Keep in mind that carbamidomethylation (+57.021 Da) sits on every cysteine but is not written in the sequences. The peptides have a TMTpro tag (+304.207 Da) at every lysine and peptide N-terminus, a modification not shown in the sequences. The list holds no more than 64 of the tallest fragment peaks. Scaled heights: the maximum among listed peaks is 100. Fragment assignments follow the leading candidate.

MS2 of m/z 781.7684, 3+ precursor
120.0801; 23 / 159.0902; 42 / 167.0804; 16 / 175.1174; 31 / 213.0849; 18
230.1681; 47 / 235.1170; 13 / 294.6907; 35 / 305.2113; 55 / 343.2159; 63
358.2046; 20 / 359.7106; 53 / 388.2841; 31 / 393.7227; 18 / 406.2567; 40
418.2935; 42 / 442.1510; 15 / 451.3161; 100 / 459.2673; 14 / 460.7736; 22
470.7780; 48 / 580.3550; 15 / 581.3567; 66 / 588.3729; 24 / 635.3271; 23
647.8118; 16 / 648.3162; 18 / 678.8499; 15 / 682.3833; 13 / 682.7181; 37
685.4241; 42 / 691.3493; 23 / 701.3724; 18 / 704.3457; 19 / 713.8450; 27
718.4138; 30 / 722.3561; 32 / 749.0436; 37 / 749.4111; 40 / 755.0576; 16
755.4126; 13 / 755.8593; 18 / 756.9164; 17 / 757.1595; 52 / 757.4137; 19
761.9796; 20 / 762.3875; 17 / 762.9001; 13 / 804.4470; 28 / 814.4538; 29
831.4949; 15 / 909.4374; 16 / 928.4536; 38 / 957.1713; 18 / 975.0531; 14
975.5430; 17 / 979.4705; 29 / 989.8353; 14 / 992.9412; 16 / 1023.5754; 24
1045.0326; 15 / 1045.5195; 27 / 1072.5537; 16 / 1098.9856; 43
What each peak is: y1 451.3161, y2 588.3729, y2²⁺ 294.6907, y5 831.4949, y11²⁺ 757.4137, b1 418.2935, tag ion 305.2113
ID: INSNPNPLVQMSVGHK (0.90)
Chemical formula: C90[13C]14H173N25[15N]4O29S
Mass error: -8.2 ppm
Neutral mass: 2342.283 Da

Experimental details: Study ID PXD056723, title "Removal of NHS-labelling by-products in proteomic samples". Species listed for the study: Homo sapiens and Bos taurus. Sample details: strain: Expi293; material: cell line tryptic peptides; treatment: pooled quench conditions; extract: phosphopeptide enriched (Zr IMAC); pooled channels: Tris, hydroxylamine, methylamine quench. The enzyme used for digestion was trypsin. Instrument and fragmentation method: Orbitrap Ascend, HCD.